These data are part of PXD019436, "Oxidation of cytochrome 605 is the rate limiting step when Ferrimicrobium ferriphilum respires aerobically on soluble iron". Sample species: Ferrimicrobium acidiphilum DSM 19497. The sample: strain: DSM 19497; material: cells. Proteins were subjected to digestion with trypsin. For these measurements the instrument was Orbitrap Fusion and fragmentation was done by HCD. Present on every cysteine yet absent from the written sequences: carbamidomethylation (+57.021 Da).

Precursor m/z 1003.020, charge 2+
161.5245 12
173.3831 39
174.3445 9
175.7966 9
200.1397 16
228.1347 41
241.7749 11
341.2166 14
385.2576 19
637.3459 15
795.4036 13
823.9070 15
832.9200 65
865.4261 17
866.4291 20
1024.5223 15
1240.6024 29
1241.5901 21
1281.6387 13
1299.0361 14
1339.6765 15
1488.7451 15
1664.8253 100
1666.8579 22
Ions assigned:
- y3 +PLR, 385.26
- y5 +HD, 637.35
- y7 +SA, 795.40
- y9 +QT, 1024.52
- y11 +TD, 1240.60
- y12 +V, 1339.68
- y15 +PDL, 1664.83
- y15++, 832.92
- b2 +NI, 228.13
- b3 +I, 341.22
- y15-H2O++, 823.91
- b14-NH3, 1488.75
- a2, 200.14
Best match: NIIPDLVTDQTSAHDPLR (0.90)
Formula: C86H141N25O30
Theoretical neutral mass: 2004.0276 Da
Intensity explained: 67%
Bonds covered: 8 of 17
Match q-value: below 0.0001
From protein: Urocanate hydratase (hutU, A0A0D8FVF6)
Residues: 254-271
Protein's organism: Ferrimicrobium acidiphilum
Measured neutral mass: 2004.025 Da